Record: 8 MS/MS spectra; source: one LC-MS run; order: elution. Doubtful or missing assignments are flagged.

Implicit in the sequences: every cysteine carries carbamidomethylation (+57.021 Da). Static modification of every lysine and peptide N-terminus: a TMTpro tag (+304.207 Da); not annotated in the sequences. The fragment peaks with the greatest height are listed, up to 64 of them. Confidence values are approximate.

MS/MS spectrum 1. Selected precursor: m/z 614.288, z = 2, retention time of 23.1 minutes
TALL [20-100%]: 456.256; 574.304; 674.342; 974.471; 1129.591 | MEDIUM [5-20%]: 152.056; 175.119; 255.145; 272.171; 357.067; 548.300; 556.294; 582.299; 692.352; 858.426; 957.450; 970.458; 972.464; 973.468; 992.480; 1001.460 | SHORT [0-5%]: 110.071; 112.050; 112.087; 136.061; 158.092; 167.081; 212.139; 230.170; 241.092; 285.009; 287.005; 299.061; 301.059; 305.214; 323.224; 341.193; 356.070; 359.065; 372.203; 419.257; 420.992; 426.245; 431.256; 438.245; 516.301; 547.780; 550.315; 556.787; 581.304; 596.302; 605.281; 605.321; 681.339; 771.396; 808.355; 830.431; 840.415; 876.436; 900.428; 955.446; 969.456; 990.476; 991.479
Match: NEGS(+79.97)PSPR
Estimated confidence: moderate
Other candidates: NEGSPS(+79.97)PR - very low
Same sequence; the site is what is uncertain.
Measured neutral mass: 1226.561 Da
Ions assigned, assuming the first:
112.087 → imm R-NH3
158.092 → y1-NH3
175.119 → y1
255.145 → y2-NH3
272.171 → y2
305.214 → cleaved tag
341.193 → y3-H2O
419.257 → b1
438.245 → y4-H2O
456.256 → y4
548.300 → b2
582.299 → y6-H3PO4
605.281 → parent-H2O++
605.321 → b3
674.342 → b4-H3PO4
771.396 → b5-H3PO4
858.426 → b6-H3PO4

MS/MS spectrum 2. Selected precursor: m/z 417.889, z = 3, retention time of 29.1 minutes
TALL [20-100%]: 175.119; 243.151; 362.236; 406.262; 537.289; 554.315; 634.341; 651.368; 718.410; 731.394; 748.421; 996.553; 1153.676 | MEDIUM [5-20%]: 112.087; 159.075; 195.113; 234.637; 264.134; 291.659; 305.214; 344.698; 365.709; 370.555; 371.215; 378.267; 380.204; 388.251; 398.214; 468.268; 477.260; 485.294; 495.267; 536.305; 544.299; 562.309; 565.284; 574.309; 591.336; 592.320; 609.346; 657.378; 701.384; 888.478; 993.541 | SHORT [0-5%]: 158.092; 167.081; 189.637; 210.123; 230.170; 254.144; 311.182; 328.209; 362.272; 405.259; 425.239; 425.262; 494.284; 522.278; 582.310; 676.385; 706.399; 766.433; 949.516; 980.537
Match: TPPS(+79.97)PGRR
Estimated confidence: very high
Measured neutral mass: 1250.645 Da
Ions assigned:
112.087 → imm R-NH3
158.092 → y1-NH3
175.119 → y1
195.113 → internal PP
234.637 → y4-NH3++
243.151 → y4++
305.214 → cleaved tag
311.182 → internal PGR
371.215 → y3-NH3
378.267 → a1
406.262 → b1
468.268 → y4-NH3
485.294 → y4
554.315 → y5-H3PO4
651.368 → y6-H3PO4
748.421 → y7-H3PO4
766.433 → b5-H3PO4

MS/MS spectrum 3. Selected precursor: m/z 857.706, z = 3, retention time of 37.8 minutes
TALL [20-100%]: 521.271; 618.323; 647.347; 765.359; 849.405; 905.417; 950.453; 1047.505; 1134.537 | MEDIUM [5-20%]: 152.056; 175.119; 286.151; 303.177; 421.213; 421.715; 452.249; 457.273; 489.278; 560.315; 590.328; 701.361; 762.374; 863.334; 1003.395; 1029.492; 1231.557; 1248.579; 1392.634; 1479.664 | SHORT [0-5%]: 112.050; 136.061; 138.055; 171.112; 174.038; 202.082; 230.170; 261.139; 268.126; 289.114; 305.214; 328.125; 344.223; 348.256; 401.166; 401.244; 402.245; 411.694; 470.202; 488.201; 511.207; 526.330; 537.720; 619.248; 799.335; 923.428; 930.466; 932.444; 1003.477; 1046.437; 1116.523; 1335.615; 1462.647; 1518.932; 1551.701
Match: M(+15.99)S(+79.97)PM(+15.99)GTASGSNSPTSDSASVQR
Estimated confidence: very high
Measured neutral mass: 2570.096 Da
Ions assigned:
175.119 → y1
202.082 → internal SN
286.151 → y2-NH3
289.114 → internal SNS
303.177 → y2
305.214 → cleaved tag
401.166 → internal PTSD
402.245 → y3
452.249 → b1
488.201 → internal PTSDS
489.278 → y4
521.271 → b2-H3PO4
560.315 → y5
618.323 → b3-H3PO4
619.248 → b2
647.347 → y6
762.374 → y7
765.359 → b4-H3PO4
799.335 → b4-CH4SO
849.405 → y8
863.334 → b4
923.428 → b6-H3PO4
932.444 → y9-H2O
950.453 → y9
1003.395 → b6-H2O
1029.492 → y10-H2O
1047.505 → y10
1116.523 → y11-H2O
1134.537 → y11
1231.557 → y12-NH3
1248.579 → y12
1335.615 → y13
1392.634 → y14
1462.647 → y15-NH3
1479.664 → y15

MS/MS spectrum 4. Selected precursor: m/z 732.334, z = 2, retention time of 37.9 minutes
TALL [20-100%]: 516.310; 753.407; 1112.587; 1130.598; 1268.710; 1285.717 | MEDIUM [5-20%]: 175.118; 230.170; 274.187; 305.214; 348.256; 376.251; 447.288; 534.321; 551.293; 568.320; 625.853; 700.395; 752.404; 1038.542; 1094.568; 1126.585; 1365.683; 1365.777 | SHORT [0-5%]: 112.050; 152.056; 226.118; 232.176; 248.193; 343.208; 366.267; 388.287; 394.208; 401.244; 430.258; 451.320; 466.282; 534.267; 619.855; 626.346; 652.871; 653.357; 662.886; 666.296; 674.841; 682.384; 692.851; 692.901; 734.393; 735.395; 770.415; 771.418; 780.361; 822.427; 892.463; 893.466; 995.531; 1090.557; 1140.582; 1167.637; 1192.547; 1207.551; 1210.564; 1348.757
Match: AAS(+79.97)PSPQS(+79.97)VR
Estimated confidence: high
Measured neutral mass: 1462.653 Da
Ions assigned:
175.118 → y1
274.187 → y2
305.214 → cleaved tag
343.208 → y3-H3PO4
348.256 → a1
376.251 → b1
447.288 → b2
516.310 → b3-H3PO4
568.320 → y5-H3PO4
666.296 → y5
700.395 → b5-H3PO4
752.404 → y7-H3PO4
780.361 → b5-H2O

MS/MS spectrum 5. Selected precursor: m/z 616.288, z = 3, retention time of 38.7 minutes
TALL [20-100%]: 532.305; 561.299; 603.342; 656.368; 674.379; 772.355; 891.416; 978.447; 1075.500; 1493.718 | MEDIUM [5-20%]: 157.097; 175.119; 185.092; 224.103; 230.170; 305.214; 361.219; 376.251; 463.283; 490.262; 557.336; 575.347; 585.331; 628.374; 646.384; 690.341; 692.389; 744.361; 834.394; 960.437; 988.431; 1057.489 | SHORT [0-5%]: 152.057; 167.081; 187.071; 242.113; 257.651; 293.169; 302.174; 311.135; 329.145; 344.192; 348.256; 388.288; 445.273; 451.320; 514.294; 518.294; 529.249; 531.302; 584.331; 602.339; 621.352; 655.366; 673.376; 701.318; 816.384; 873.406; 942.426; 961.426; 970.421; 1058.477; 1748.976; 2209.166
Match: ASS(+79.97)AAPSGSGEAESVR
Estimated confidence: very high
Measured neutral mass: 1845.842 Da
Ions assigned:
157.097 → internal PS-CO
167.081 → internal PS-H2O
175.119 → y1
185.092 → internal PS
187.071 → internal GE
224.103 → internal PSG-H2O
242.113 → internal PSG
305.214 → cleaved tag
329.145 → internal PSGS
344.192 → y3-NH3
348.256 → a1
361.219 → y3
376.251 → b1
445.273 → b2-H2O
463.283 → b2
490.262 → y4
529.249 → y11-H2O++
532.305 → b3-H3PO4
561.299 → y5
603.342 → b4-H3PO4
674.379 → b5-H3PO4
690.341 → y6
701.318 → b4
744.361 → a5
772.355 → b5
816.384 → y8-H2O
834.394 → y8
873.406 → y9-H2O
891.416 → y9
960.437 → y10-H2O
961.426 → y10-NH3
978.447 → y10
1057.489 → y11-H2O
1058.477 → y11-NH3
1075.500 → y11

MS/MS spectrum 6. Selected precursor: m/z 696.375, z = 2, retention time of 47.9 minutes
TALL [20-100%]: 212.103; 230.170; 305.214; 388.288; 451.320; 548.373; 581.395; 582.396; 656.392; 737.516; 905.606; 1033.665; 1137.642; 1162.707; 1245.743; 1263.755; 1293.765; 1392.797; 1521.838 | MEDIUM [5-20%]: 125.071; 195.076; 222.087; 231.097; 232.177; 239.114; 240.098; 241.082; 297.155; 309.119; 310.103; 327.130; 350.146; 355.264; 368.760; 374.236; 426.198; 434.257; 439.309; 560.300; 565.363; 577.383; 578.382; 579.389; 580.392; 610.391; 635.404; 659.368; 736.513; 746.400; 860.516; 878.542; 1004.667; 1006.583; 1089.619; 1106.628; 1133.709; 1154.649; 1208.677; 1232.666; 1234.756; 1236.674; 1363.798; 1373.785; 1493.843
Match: EGS(+79.97)VSPK
Estimated confidence: high
Measured neutral mass: 1390.735 Da
Ions assigned:
305.214 → cleaved tag
434.257 → b1
451.320 → y1
548.373 → y2
560.300 → b3-H3PO4
635.404 → y3
659.368 → b4-H3PO4
746.400 → b5-H3PO4
860.516 → y6-H3PO4

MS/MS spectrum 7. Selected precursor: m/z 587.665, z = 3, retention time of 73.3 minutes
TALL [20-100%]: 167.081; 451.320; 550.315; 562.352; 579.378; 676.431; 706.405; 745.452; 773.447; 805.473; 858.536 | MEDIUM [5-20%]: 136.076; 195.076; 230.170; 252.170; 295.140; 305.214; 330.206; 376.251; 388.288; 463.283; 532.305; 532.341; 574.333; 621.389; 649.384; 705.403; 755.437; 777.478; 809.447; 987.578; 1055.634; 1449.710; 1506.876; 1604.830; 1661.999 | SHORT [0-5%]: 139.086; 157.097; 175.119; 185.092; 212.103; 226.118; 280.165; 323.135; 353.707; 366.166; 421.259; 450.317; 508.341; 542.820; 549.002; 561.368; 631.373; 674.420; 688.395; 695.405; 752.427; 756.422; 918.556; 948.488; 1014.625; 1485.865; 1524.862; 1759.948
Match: ASSVGVLS(+79.97)PQK
Estimated confidence: very high
Measured neutral mass: 1759.973 Da
Ions assigned:
157.097 → internal VG
226.118 → internal PQ
305.214 → cleaved tag
330.206 → y3-NH3++
376.251 → b1
451.320 → y1
463.283 → b2
532.305 → b3-H2O
550.315 → b3
561.368 → y2-H2O
562.352 → y2-NH3
579.378 → y2
621.389 → a4
631.373 → b4-H2O
649.384 → b4
676.431 → y3
688.395 → b5-H2O
706.405 → b5
745.452 → y4-H3PO4
777.478 → a6
805.473 → b6
858.536 → y5-H3PO4
918.556 → b7
987.578 → b8-H3PO4
1014.625 → y7-H3PO4

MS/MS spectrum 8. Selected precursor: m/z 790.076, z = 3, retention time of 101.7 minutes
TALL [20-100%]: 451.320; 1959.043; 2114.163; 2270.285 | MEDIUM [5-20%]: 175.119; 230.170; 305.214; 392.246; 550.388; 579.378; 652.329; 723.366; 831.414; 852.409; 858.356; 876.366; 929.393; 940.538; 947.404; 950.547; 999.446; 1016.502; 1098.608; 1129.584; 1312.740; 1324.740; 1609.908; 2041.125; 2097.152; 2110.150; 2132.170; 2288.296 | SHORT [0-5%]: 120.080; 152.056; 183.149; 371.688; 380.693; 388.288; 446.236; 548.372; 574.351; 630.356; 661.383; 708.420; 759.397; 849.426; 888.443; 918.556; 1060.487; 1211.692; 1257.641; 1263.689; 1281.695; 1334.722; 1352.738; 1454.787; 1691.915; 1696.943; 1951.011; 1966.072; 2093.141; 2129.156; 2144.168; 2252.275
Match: SSS(+79.97)ETALSSLAGDDIVK
Estimated confidence: low
Other candidates: SS(+79.97)SETALSSLAGDDIVK - very low
Same sequence; the site is what is uncertain.
Measured neutral mass: 2367.206 Da
Ions assigned, assuming the first:
305.214 → cleaved tag
392.246 → b1
451.320 → y1
550.388 → y2
849.426 → b6-H3PO4
858.356 → b5-H2O
876.366 → b5
929.393 → b6-H2O
947.404 → b6
950.547 → y6
1060.487 → b7

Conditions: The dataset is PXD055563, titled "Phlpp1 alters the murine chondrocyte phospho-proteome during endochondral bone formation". Source organism: Mus musculus. The proteins were cleaved with trypsin. The instrument was Orbitrap Fusion Lumos.